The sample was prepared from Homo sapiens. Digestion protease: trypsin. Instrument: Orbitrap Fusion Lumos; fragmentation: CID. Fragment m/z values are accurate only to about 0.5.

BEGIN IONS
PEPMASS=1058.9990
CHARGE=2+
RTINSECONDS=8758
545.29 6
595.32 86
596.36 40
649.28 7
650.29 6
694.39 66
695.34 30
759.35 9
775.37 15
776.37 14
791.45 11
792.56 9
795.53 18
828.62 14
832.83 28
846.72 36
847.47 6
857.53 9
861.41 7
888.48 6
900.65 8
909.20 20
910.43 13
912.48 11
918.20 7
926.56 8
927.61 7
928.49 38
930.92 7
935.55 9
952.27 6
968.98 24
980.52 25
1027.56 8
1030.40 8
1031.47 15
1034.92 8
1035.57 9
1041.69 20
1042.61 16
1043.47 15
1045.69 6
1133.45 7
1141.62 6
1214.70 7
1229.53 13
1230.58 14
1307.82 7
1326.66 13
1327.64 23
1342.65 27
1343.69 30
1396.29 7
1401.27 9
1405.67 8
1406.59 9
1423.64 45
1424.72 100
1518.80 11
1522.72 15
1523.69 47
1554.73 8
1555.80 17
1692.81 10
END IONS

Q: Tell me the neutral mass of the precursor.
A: The m/z less the proton mass (1.00728), all multiplied by 2, is 2115.983 Da.

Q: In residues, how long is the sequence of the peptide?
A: 16 residues in total.

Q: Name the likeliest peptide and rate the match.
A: [TMT6plex]-SYDVPPPPMEPDHPFY, 99%

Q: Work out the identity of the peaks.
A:
y4-H2O: 545.29
b3: 595.32
b3+i: 596.36
b4: 694.39
b4+i: 695.34
y6: 775.37
b5: 791.45
b13(2+): 846.72
b6: 888.48
y8: 1035.57
y10: 1229.53
y11: 1326.66
b10: 1342.65
y12-H2O: 1405.67
y12: 1423.64
y13: 1522.72
b12: 1554.73

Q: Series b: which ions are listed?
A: b3, b4, b5, b6, b10, b12 and b13.

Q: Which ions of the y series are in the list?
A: y6, y8, y10, y11, y12 and y13.